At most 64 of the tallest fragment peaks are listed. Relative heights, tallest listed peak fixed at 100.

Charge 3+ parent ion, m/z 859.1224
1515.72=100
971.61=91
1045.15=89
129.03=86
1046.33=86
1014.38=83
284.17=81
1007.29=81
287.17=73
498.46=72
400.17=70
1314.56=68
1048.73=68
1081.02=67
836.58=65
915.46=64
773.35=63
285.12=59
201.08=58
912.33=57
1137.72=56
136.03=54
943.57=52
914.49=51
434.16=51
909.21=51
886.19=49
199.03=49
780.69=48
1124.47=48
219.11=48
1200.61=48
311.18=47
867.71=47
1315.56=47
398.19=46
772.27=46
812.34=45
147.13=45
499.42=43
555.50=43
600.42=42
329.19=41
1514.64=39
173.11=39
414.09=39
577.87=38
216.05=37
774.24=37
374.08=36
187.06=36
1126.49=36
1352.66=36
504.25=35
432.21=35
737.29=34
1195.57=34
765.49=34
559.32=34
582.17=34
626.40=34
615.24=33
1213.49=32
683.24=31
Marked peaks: 147.13 is y1; 284.17 is y2; 626.40 is y5; 773.35 is y6; 1014.38 is y8; 1314.56 is y11; 1514.64 is y13; 915.46 is y17^2; 971.61 is y18^2; 1007.29 is y19^2; 1124.47 is y21^2; 201.08 is b2; 329.19 is b3; 400.17 is b4; 129.03 is y1-18; 1137.72 is b22-18^2; 173.11 is a2; 136.03 is Imm-Y; 774.24 is y6+i; 1315.56 is y11+i
Interpretation: LSQAYAISAGVSLDGQQLFQTIHK
Confidence in the match: 99%
Mods: none
Mass error: +0.5 ppm
Explained intensity: 36%
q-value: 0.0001
Precursor neutral mass: 2574.345 Da
Order not fixed by the main ion series: L1-S2, S8-V11, S12-L13, D14-Q16, Q17-L18, Q20-I22

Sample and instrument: Source species: Xenopus laevis. Sample conditions: material: egg extract; extract: biotinylated H3.3 N-terminal tail peptide pull-down, streptavidin beads. Digest: trypsin. Peptides were fragmented with HCD and the spectra were recorded on Orbitrap Fusion. MS2 resolution: low (0.5 m/z tolerance).